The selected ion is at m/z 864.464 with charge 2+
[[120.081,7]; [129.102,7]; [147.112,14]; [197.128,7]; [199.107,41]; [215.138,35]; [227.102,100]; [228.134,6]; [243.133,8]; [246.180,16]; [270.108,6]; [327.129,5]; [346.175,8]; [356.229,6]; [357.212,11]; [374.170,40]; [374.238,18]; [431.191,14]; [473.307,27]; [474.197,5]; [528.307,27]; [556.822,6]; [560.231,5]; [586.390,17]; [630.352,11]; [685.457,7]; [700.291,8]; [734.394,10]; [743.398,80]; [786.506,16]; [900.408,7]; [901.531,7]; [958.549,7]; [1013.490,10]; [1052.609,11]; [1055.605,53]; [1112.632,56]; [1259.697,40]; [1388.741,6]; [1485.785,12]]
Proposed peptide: no confident match

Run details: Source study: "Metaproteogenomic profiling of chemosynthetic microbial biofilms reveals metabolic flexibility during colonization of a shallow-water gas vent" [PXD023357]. The digest was prepared with trypsin.